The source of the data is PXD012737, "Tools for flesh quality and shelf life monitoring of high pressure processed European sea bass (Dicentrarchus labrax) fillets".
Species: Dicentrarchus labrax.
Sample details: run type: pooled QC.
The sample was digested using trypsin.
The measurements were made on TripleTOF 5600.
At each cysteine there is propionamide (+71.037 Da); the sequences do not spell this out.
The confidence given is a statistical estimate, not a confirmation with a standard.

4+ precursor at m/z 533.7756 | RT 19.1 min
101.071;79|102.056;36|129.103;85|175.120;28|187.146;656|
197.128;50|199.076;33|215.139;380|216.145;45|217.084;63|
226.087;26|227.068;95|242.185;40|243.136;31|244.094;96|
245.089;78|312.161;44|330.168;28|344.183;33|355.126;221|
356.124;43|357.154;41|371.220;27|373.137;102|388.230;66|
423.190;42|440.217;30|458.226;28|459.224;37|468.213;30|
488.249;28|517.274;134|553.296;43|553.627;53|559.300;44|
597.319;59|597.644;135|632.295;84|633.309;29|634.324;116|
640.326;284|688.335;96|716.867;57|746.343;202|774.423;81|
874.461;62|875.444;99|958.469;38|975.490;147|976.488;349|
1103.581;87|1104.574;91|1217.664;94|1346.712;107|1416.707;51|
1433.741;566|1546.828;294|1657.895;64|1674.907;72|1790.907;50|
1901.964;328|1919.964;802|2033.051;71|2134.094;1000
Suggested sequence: TLEDQLSELKTKNDENVR
Estimated confidence: confident
Modified residues: none | Monoisotopic mass: 2131.0757 Da | Error: -1.1 ppm | Share of listed intensity explained: 30% | Bonds covered: 10 of 17 | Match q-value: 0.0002 | Observed mass: 2131.073 Da | Stretches of unproven order: T1-L2, D4-L6, S7-L9, T11-K12, N16-V17
Interpreted peaks: 101.07 immonium Q; 102.06 immonium E; 175.12 y1; 187.15 a2; 197.13 b2-H2O; 215.14 b2; 330.17 int LSE; 344.18 b3; 355.13 int EDQ-H2O; 373.14 int EDQ; 388.23 y3; 458.23 int QLSE; 459.22 int TKND; 488.25 y8++; 517.27 y4; 632.30 y5; 716.87 y12++; 746.34 y6; 958.47 y8-NH3; 975.49 y8; 1103.58 y9